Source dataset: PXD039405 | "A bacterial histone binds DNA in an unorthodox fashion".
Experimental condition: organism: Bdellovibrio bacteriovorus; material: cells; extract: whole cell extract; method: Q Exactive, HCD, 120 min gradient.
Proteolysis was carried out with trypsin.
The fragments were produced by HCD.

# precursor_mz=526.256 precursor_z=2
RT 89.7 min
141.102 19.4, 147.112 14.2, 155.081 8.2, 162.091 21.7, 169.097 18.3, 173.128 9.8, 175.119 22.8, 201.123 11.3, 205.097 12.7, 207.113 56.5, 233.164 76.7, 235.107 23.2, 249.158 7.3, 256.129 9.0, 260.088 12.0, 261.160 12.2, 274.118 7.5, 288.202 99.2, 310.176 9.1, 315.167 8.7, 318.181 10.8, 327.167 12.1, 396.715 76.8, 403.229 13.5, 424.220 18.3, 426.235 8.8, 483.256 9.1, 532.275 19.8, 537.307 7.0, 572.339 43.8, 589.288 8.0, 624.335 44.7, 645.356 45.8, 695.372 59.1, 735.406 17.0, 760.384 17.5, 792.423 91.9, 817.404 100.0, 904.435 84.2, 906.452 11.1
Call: FSGDLEDLR
Confidence: very strong
Modifications: none; Molecular formula: C45H70N12O17; Calculated monoisotopic mass: 1050.4982 Da; Bond coverage: 8 of 8; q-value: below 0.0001; Residues whose order the peaks leave open: none
Peak assignments: y(7) = 817.404, y(2) = 288.202, y(8) = 904.435, a(2) = 207.113, y(5) = 645.356, b(2) = 235.107, y(1) = 175.119, y(4) = 532.275, y(6) = 760.384, y(3) = 403.229, internal SGD = 260.088, b(3)-H2O = 274.118
Probably co-isolated: FLPASLNYK (2+), giving y(1) = 147.112, b(2) = 261.160, y(2) = 310.176, y(3) = 424.220, y(5) = 624.335, y(6) = 695.372, y(7) = 792.423